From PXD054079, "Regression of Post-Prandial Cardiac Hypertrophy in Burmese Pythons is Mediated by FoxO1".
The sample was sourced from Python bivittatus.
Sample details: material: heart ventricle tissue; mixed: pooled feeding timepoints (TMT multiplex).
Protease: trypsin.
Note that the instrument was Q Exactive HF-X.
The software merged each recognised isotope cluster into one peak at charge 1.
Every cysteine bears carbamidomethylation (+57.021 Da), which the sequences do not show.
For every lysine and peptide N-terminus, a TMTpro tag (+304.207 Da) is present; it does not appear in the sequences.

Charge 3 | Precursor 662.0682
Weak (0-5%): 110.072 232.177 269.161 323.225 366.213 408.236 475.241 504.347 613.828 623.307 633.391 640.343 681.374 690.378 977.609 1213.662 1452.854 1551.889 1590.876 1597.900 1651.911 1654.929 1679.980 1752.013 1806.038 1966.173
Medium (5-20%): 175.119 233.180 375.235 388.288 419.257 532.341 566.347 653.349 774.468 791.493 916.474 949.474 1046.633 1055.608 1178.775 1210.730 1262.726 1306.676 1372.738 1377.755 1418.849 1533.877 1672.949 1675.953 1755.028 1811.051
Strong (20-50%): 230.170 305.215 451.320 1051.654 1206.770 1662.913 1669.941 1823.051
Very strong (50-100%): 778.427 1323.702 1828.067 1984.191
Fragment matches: y1 +K at 451.32, y2 +D at 566.35, y3 +N(deam) at 681.37, y4 +P at 778.43, y5 +K at 1210.73, y7 +EL at 1452.85, b1 +N at 419.26, b2 +I at 532.34, b4 +EL at 774.47, b5 +K at 1206.77, b7 +PN(deam) at 1418.85, b8 +D at 1533.88, a2 at 504.35, a3 at 633.39, a5 at 1178.78, precursor at 1984.19, intact tag at 305.22
Peptide: NIELKPN(deam)DK
Estimated probability: 0.99
Theoretical neutral mass: 1983.1822 Da
Matched intensity: 36%
Bonds covered: 7 of 8
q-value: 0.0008
Stretches of unproven order: E3-L4